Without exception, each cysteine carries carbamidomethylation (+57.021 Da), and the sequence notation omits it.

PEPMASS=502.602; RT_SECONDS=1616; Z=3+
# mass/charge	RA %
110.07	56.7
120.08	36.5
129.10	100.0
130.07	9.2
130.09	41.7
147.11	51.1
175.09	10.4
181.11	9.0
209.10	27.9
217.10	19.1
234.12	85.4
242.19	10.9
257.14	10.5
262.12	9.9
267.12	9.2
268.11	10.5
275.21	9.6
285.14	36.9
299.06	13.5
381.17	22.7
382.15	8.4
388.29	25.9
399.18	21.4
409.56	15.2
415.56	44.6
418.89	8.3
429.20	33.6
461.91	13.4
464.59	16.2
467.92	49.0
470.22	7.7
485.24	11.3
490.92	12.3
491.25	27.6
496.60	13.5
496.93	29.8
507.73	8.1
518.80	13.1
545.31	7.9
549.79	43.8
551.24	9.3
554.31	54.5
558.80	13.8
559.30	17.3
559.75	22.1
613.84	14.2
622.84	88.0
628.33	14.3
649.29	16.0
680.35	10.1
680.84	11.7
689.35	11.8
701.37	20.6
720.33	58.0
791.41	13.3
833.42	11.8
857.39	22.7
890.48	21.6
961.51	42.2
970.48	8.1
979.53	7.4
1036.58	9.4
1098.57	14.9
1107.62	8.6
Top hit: NFHAVYRDDLKK
Reliability: confident, 99%
Elemental formula: C68H104N20O19
Calculated monoisotopic mass: 1504.7787 Da
Share of listed intensity explained: 60%
Fragment assignments:
110.07 imm H
120.08 imm F
129.10 y1-H2O
130.09 y1-NH3
147.11 y1
181.11 internal HA-CO
209.10 internal HA
234.12 a2
242.19 internal LK
257.14 internal FH-CO
262.12 b2
275.21 y2
285.14 internal FH
381.17 b3-H2O
382.15 b3-NH3
388.29 y3
399.18 b3
415.56 y10^3
464.59 y11^3
470.22 b4
496.60 parent-H2O^3
496.93 parent-NH3^3
518.80 y8^2
545.31 y9-H2O^2
551.24 b9-NH3^2
554.31 y9^2
613.84 y10-H2O^2
622.84 y10^2
680.35 b11^2
680.84 b11^2 M+1
1036.58 y8
1107.62 y9

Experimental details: The sample is from Homo sapiens. Acquired with HCD fragmentation.